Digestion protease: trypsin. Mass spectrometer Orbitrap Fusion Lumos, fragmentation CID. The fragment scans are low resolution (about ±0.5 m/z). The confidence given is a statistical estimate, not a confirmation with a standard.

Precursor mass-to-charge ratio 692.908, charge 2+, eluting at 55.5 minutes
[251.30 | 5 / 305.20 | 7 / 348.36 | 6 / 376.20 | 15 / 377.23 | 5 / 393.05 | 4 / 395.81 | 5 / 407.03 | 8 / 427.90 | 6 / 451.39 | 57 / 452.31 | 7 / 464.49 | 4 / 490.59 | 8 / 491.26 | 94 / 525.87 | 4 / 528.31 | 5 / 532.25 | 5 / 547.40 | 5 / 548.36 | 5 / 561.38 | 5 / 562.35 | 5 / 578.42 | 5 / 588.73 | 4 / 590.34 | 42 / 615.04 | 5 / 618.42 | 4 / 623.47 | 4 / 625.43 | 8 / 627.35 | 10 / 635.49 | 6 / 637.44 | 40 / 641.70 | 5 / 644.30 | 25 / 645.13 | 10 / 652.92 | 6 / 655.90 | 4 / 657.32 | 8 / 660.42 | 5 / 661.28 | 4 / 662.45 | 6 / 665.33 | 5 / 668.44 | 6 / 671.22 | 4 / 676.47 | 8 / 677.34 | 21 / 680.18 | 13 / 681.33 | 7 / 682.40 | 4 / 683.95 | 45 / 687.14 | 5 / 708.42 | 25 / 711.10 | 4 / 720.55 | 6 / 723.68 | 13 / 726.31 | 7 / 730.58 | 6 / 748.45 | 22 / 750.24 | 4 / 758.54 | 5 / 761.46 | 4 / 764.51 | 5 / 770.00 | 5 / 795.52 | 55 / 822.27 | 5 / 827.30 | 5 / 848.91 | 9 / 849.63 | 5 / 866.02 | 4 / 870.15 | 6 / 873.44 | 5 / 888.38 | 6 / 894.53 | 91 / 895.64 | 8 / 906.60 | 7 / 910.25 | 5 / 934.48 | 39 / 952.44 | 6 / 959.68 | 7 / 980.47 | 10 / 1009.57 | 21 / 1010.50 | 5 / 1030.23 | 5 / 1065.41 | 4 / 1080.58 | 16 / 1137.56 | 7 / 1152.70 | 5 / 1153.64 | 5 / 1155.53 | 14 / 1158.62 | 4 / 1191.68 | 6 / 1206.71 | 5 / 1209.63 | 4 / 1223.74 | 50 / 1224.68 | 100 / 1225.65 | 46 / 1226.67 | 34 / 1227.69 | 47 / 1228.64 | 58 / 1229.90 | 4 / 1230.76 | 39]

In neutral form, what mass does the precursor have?
1383.801 Da, from (m/z − 1.00728) × 2.

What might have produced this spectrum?
(tmtpro)-ADVSAWK(tmtpro)
Confidence: secure, 99%

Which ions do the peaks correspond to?
451.39: y1, 637.44: y2, 708.42: y3, 795.52: y4, 894.53: y5, 1009.57: y6, 376.20: b1, 491.26: b2, 590.34: b3, 677.34: b4, 748.45: b5, 934.48: b6, 562.35: a3, 683.95: parent-H2O 2+, 377.23: b1 isotope, 452.31: y1 isotope, 895.64: y5 isotope, 1010.50: y6 isotope

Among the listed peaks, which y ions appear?
y1, y2, y3, y4, y5 and y6.